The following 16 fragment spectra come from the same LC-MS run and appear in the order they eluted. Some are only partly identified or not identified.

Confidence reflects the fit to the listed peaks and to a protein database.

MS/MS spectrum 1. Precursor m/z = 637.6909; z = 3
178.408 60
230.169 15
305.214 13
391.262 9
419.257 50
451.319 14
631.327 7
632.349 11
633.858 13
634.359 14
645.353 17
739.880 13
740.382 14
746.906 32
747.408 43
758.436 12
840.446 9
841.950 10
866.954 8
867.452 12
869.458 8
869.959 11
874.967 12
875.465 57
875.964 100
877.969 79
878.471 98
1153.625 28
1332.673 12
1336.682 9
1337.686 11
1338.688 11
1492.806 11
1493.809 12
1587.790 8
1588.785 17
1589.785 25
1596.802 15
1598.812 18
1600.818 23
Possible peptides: unassigned

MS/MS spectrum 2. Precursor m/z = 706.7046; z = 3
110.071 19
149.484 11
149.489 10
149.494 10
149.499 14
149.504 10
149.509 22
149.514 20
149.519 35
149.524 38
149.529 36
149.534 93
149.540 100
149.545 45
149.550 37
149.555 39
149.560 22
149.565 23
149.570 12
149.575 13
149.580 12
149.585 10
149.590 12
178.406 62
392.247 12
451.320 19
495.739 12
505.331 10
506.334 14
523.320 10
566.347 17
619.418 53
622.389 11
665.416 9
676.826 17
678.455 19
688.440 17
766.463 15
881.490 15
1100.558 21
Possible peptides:
1. [+304.2071]-AFVTFDDHDTVDK[+304.2071] (very strong)
PTMs: a TMTpro tag on the N-terminus and a TMTpro tag on K13
Termini: one end was not made by the enzyme
Identified fragments: 110.07 (imm(H)) | 451.32 (y1) | 523.32 (b2) | 566.35 (y2) | 622.39 (b3) | 665.42 (y3) | 676.83 (b9^2) | 766.46 (y4) | 881.49 (y5) | 1100.56 (b7)

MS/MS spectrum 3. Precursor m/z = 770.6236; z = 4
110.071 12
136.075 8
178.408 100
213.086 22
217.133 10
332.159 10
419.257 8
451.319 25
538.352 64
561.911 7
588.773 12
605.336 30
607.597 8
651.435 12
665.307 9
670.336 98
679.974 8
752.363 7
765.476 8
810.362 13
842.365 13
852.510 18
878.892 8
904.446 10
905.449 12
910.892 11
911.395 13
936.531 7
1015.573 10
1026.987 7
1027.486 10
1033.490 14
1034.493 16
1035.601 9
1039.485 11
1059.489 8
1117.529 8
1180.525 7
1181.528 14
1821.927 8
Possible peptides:
1. [+304.2071]-SYDVPPPPM[+15.9949]EPDHPFYSNISK[+304.2071] and a calcium ion in place of two protons (+37.947 Da), position not fixed by the fragments (very weak)
Identified fragments: 110.07 (imm(H)) | 136.08 (imm(Y)) | 451.32 (y1) | 538.35 (y2) | 651.44 (y3) | 670.34 (b3) | 765.48 (y4) | 852.51 (y5) | 910.89 (b13^2) | 911.40 (b13^2 iso1) | 1015.57 (y6)

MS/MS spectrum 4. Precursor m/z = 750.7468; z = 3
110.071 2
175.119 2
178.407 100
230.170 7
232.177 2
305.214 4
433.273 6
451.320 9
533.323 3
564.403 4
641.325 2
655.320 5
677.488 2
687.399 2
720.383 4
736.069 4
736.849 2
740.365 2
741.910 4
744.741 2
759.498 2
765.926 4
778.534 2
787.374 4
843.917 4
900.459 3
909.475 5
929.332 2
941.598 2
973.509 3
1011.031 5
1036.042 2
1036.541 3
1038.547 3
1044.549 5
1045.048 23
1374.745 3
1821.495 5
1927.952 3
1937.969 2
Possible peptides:
1. [+304.2071]-QTGEGVGPQEYTLLK[+304.2071], carrying a sodium ion in place of a proton (+21.982 Da) at an undetermined site (strong)
Identified fragments: 305.21 (cleaved tag) | 433.27 (b1) | 451.32 (y1) | 564.40 (y2) | 677.49 (y3) | 720.38 (b4) | 744.74 (precursor-18^3) | 765.93 (y11^2) | 778.53 (y4) | 909.48 (y14^2) | 941.60 (y5) | 1374.75 (y9)

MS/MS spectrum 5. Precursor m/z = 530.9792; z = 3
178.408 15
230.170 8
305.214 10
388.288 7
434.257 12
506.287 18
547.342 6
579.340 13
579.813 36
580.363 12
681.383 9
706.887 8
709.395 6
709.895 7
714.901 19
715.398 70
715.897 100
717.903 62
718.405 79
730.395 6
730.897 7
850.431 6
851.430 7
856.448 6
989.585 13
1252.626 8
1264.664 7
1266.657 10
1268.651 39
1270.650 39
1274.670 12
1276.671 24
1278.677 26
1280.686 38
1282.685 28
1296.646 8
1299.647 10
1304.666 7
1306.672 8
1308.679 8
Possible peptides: not identified

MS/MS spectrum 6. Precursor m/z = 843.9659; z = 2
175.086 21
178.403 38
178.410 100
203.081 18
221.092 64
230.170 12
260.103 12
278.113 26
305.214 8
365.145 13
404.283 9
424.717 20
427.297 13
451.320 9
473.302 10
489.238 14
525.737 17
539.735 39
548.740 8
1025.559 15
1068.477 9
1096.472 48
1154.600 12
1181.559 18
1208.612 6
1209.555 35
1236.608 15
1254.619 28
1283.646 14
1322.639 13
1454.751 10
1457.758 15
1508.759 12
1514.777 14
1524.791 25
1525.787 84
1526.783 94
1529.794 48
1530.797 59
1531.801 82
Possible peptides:
1. [+304.2071]-VEEFLYEK[+304.2071] and a sodium ion in place of a proton (+21.982 Da), position not fixed by the fragments (weak)
Identified fragments: 305.21 (cleaved tag) | 404.28 (b1) | 451.32 (y1) | 1025.56 (y5) | 1154.60 (y6) | 1208.61 (a7) | 1236.61 (b7) | 1283.65 (y7)

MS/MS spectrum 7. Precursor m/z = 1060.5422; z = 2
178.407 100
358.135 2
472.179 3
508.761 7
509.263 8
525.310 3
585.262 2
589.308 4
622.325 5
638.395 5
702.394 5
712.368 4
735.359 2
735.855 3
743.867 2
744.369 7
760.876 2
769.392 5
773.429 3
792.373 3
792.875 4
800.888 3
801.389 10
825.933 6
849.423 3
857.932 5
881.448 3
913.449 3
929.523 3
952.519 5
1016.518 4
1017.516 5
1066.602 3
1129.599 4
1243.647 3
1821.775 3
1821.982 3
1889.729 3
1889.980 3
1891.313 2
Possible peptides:
1. [+304.2071]-M[+15.9949]HIAQDINQDNLQLF (strong)
PTMs: a TMTpro tag on the N-terminus and oxidation on M1
Termini: one end was not made by the enzyme
Identified fragments: 525.31 (b2-64) | 589.31 (b2) | 622.33 (b8^2) | 638.40 (b3-64) | 702.39 (b3) | 735.36 (b10-17^2) | 735.86 (b10-17^2 iso1) | 743.87 (b10^2) | 773.43 (b4) | 792.37 (b11-17^2) | 792.88 (b11-17^2 iso1) | 800.89 (b11^2) | 952.52 (b6-64) | 1016.52 (b6) | 1129.60 (b7) | 1243.65 (b8)

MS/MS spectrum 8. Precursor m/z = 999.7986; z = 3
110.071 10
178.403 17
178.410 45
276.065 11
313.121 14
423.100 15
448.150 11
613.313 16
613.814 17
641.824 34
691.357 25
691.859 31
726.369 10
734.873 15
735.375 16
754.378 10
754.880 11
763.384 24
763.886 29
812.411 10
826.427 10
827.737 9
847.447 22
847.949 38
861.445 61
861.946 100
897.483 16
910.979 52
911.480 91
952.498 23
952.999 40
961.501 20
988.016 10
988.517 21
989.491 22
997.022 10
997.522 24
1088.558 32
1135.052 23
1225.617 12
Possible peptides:
1. [+304.2071]-ESTFGYVHGVSGPVVTAC[+57.0215]DM[+15.9949]AGAAMY (strong)
2. [+304.2071]-ESTFGYVHGVSGPVVTAC[+57.0215]DMAGAAM[+15.9949]Y (very weak)
The peaks do not settle the modification site.
PTMs: a TMTpro tag on the N-terminus, carbamidomethylation on C18 and oxidation on M20
Termini: one end was not made by the enzyme
Identified fragments (best match): 110.07 (imm(H)) | 313.12 (y2) | 423.10 (int C[+57.0215]DM[+15.9949]) | 448.15 (int TAC[+57.0215]D) | 613.31 (b8^2) | 613.81 (b8^2 iso1) | 641.82 (b9^2) | 691.36 (b10^2) | 691.86 (b10^2 iso1) | 734.87 (b11^2) | 735.38 (b11^2 iso1) | 754.38 (b12-18^2) | 754.88 (b12-18^2 iso1) | 763.38 (b12^2) | 763.89 (b12^2 iso1) | 826.43 (b5) | 861.45 (b14^2) | 861.95 (b14^2 iso1) | 910.98 (b15^2) | 911.48 (b15^2 iso1) | 952.50 (b16-18^2) | 953.00 (b16-18^2 iso1) | 961.50 (b16^2) | 988.02 (b17-18^2) | 988.52 (b17-18^2 iso1) | 989.49 (b6) | 997.02 (b17^2) | 1088.56 (b7) | 1225.62 (b8)

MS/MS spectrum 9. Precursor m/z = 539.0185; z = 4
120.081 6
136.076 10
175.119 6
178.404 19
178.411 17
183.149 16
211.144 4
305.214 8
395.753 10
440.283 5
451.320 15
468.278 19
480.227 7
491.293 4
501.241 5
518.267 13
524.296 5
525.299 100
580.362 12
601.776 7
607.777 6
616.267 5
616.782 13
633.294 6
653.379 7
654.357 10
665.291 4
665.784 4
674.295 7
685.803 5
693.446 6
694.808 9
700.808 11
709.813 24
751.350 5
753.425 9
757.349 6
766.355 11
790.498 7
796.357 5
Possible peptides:
1. [+304.2071]-YGPIADVSIVYDQQSR, carrying a calcium ion in place of two protons (+37.947 Da) at an undetermined site (strong)
Identified fragments: 136.08 (imm(Y)) | 175.12 (y1) | 183.15 (int PI-28) | 211.14 (int PI) | 305.21 (cleaved tag) | 440.28 (a1) | 468.28 (b1) | 501.24 (y4-17) | 518.27 (y4) | 525.30 (b2) | 616.27 (y5-17) | 633.29 (y5) | 665.29 (y11-18^2) | 665.78 (y11-17^2) | 674.30 (y11^2) | 700.81 (y12-18^2) | 709.81 (y12^2) | 757.35 (y13-18^2) | 766.36 (y13^2) | 796.36 (y6)

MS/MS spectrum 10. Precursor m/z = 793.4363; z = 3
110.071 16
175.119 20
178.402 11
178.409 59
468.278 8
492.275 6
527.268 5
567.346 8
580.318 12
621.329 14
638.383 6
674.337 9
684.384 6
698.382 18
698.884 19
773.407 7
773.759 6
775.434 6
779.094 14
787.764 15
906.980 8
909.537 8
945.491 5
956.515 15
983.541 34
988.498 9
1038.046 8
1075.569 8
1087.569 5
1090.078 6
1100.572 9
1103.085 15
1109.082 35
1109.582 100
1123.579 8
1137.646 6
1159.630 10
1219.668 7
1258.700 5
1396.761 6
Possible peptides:
1. [+304.2071]-YVATLGVEVHPLVFHTNR, carrying a sodium ion in place of a proton (+21.982 Da) at an undetermined site (strong)
Identified fragments: 110.07 (imm(H)) | 175.12 (y1) | 468.28 (b1) | 492.28 (y8^2) | 527.27 (y4) | 567.35 (b2) | 638.38 (b3) | 674.34 (y5) | 698.38 (b10^2) | 698.88 (b10^2 iso1) | 773.41 (y6) | 787.76 (precursor-17^3) | 909.54 (b6) | 983.54 (y8) | 1159.63 (b8) | 1219.67 (y10) | 1258.70 (b9)

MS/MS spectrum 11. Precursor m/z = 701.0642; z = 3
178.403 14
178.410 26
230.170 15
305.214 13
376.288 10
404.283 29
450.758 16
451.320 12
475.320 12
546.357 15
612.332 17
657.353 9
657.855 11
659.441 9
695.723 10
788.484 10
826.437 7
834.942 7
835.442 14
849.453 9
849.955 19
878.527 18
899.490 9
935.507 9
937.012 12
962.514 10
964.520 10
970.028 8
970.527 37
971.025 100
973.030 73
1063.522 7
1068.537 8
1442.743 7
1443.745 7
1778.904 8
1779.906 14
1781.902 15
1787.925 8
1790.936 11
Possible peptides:
1. [+304.2071]-VAAIEALNDGELQK[+304.2071] with a sodium ion in place of a proton (+21.982 Da) (unlocalised) (strong)
Identified fragments: 305.21 (cleaved tag) | 376.29 (a1) | 404.28 (b1) | 451.32 (y1) | 475.32 (b2) | 546.36 (b3) | 657.35 (y9^2) | 657.86 (y9^2 iso1) | 659.44 (b4) | 788.48 (b5) | 849.45 (y13^2) | 878.53 (y5) | 1442.74 (y10) | 1443.75 (y10 iso1)

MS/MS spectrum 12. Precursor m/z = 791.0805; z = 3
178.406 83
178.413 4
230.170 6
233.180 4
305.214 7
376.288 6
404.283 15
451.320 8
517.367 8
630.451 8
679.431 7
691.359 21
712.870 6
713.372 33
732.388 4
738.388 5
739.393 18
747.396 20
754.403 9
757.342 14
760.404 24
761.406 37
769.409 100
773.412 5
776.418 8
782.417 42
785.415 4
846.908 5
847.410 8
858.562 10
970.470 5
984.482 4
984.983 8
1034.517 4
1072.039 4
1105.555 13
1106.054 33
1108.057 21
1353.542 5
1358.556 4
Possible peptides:
1. [+304.2071]-VILLDGSEYTC[+57.0215]DVEK[+304.2071], carrying a sodium ion in place of a proton (+21.982 Da) at an undetermined site (weak)
Identified fragments: 305.21 (cleaved tag) | 376.29 (a1) | 404.28 (b1) | 451.32 (y1) | 517.37 (b2) | 630.45 (b3) | 679.43 (y3) | 757.34 (y10^2) | 785.42 (precursor-17^3) | 858.56 (b5) | 984.48 (y14^2) | 984.98 (y14^2 iso1)

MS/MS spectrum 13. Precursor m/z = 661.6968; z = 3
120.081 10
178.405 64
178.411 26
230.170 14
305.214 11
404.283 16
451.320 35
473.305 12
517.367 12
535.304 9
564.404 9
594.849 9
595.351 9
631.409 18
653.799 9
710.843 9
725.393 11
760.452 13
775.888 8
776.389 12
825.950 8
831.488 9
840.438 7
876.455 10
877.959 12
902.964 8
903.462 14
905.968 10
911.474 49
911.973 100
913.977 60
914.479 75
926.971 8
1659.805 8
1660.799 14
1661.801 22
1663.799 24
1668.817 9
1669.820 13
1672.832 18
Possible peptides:
1. [+304.2071]-TEMENEFVLIK[+304.2071] plus a sodium ion in place of a proton (+21.982 Da), site not determined (weak)
Identified fragments: 120.08 (imm(F)) | 305.21 (cleaved tag) | 451.32 (y1) | 535.30 (b2) | 564.40 (y2) | 594.85 (y7^2) | 595.35 (y7^2 iso1)

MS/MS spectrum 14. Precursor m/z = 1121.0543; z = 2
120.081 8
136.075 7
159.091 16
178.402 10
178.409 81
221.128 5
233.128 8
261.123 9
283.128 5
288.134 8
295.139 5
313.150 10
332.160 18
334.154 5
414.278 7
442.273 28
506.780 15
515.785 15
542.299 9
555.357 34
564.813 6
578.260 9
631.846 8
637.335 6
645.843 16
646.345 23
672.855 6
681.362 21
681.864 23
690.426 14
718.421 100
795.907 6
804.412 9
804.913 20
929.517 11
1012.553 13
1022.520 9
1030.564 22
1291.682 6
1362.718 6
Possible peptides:
1. [+304.2071]-HLYPNTPYAYTFWTY (very strong)
PTMs: a TMTpro tag on the N-terminus
Termini: one end was not made by the enzyme
Identified fragments: 120.08 (imm(F)) | 136.08 (imm(Y)) | 159.09 (imm(W)) | 233.13 (int YP-28) | 261.12 (int YP) | 283.13 (y2) | 288.13 (int WT) | 295.14 (int PNT-18) | 313.15 (int PNT) | 332.16 (int PYA) | 334.15 (int FW) | 414.28 (a1) | 442.27 (b1) | 555.36 (b2) | 637.34 (b8-17^2) | 645.84 (b8^2) | 646.35 (b8^2 iso1) | 672.86 (b9-17^2) | 681.36 (b9^2) | 681.86 (b9^2 iso1) | 690.43 (a3) | 718.42 (b3) | 804.41 (b11-18^2) | 929.52 (b5) | 1012.55 (b6-18) | 1030.56 (b6)

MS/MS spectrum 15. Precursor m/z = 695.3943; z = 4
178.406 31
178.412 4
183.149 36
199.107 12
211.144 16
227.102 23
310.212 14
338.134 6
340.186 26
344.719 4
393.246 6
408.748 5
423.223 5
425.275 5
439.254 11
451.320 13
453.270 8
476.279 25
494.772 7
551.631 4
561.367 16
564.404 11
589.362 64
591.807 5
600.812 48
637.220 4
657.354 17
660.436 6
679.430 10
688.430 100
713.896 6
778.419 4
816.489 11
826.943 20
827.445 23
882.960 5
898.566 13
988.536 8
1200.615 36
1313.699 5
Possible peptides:
1. [+304.2071]-NGIVPIVEPEILPDGDHDLK[+304.2071] (very strong)
PTMs: a TMTpro tag on the N-terminus and a TMTpro tag on K20
Termini: one end was not made by the enzyme
Identified fragments: 183.15 (int PI-28) | 199.11 (int EP-28) | 211.14 (int PI) | 227.10 (int EP) | 310.21 (int IVP) | 340.19 (int PEI) | 408.75 (y4^2) | 439.25 (int PIVE) | 451.32 (y1) | 453.27 (int PEIL) | 476.28 (b2) | 494.77 (y6^2) | 551.63 (y12^3) | 561.37 (a3) | 564.40 (y2) | 589.36 (b3) | 591.81 (y8-18^2) | 600.81 (y8^2) | 637.22 (int PDGDHD) | 657.35 (y9^2) | 660.44 (a4) | 679.43 (y3) | 688.43 (b4) | 713.90 (y10^2) | 778.42 (y11^2) | 816.49 (y4) | 826.94 (y12^2) | 827.45 (y12^2 iso1) | 882.96 (y13-17^2) | 898.57 (b6) | 988.54 (y6) | 1200.62 (y8) | 1313.70 (y9)

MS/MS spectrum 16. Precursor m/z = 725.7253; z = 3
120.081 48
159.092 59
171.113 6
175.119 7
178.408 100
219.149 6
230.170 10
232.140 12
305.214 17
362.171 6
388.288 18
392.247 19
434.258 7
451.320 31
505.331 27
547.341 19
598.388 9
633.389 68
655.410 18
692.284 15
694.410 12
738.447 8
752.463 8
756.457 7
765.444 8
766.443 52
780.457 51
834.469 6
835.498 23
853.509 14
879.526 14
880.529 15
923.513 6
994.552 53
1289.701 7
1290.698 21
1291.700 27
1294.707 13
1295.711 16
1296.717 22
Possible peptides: unassigned

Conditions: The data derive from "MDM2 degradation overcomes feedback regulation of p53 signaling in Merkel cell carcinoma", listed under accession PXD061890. Species sampled: Homo sapiens. Proteins were cut into peptides with trypsin. Fragmentation was carried out by HCD, with Orbitrap Fusion Lumos as the instrument.